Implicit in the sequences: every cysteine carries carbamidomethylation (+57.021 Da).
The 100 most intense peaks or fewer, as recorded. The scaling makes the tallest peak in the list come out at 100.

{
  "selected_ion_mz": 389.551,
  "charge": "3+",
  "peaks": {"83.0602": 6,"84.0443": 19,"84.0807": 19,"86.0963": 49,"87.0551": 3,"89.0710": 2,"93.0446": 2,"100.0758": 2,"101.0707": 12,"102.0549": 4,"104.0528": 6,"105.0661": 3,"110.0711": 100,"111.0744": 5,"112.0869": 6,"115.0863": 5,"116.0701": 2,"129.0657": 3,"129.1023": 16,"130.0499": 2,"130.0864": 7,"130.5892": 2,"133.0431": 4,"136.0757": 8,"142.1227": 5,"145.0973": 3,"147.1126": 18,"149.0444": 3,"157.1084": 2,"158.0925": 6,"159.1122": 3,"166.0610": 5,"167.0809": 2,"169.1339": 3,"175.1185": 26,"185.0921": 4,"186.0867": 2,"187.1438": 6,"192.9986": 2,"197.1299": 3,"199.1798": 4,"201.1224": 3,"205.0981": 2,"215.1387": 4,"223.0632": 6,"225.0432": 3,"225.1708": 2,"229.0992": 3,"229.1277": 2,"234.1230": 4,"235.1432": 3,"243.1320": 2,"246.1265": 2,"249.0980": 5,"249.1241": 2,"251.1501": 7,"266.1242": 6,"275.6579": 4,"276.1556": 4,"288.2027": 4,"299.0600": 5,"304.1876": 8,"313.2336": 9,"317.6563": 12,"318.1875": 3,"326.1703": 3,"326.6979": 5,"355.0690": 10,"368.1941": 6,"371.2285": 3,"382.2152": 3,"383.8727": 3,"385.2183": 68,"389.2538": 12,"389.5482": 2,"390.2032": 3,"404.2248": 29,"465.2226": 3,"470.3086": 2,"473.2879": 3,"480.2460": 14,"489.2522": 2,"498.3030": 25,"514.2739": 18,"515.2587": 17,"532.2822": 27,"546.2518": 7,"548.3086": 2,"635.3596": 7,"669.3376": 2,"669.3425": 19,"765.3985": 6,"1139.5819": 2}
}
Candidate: RLDIHQGTAR
Probability: 0.99
Modified residues: none
Share of listed intensity explained: 61%
Cleavages seen: 5 of 9
Protein: EF-hand domain-containing protein D1 (Efhd1, Q9D4J1)
Residues: 63-72
Taxon: Mus musculus
Neutral mass: 1165.631 Da
Assignments: immonium H = 110.0711; b3 = 385.2183; immonium L/I = 86.0963; y4 = 404.2248; y5 = 532.2822; y1 = 175.1185; b4 = 498.3030; immonium Q-17 = 84.0443; y6 = 669.3425; y5-18 = 514.2739; y5-17 = 515.2587; immonium Q = 101.0707; b5 = 635.3596; internal-IH = 251.1501; immonium R-17 = 112.0869; b3-17 = 368.1941; internal-HQ = 266.1242; y7-17 = 765.3985; y1-17 = 158.0925; immonium H 13C = 111.0744; b5^2 = 318.1875; y6-18^2 = 326.1703; b6^2 = 382.2152; precursor-17^3 = 383.8727; precursor^3 = 389.5482; a4 = 470.3086; y1-18 = 157.1084; y2-17 = 229.1277; internal-QG = 186.0867

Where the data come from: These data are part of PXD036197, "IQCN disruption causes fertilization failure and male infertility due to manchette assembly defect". The sample material stems from Mus musculus. Experimental condition: strain: C57BL/6J; material: testis; time: 8 weeks of age; extract: calmodulin immunoprecipitation eluate. Digestion protease: trypsin. Data were collected on Q Exactive HF. The peak lists were processed by MaxQuant, which moves fragments of known charge to their 1+ m/z.